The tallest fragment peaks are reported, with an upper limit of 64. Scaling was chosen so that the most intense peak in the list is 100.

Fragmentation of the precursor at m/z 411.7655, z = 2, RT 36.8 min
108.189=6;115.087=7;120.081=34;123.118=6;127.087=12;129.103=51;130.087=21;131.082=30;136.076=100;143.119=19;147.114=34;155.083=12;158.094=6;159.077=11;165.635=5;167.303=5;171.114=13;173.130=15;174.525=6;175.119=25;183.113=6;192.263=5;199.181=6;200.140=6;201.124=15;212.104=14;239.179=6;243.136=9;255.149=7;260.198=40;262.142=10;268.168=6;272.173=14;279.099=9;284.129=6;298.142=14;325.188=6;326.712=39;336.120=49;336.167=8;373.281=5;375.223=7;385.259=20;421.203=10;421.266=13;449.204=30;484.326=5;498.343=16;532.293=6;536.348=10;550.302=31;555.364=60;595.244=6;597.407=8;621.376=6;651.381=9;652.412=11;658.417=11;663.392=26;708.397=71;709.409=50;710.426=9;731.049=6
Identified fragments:
- y1, 175.119
- y2, 272.173
- y3, 385.259
- y4, 498.343
- y5, 555.364
- y6, 652.412
- y6++, 326.712
- b2, 171.114
- b3, 268.168
- b4, 325.188
- y1-NH3, 158.094
- y2-NH3, 255.149
- a2, 143.119
- int. GPG, 212.104
Assignment: LGPGILPR
Assignment confidence: 99%
Theoretical neutral mass: 821.5123 Da
Mass error: +5.0 ppm
Intensity explained: 23%
Bond coverage: 6 of 7
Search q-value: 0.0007
From protein: 2-oxoglutarate dehydrogenase, mitochondrial (KGD1, P20967)
Species: Saccharomyces cerevisiae
Precursor neutral mass: 821.516 Da
Peptide ends: one end was not made by the enzyme
Order taken from the database: L1-G2

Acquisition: Source organism: Saccharomyces cerevisiae. Conditions of this sample: material: mitochondria; genotype: fmp40 deletion; method: Orbitrap Exploris 480, DDA positive mode. The enzyme used for digestion was trypsin. Ions fragmented via HCD.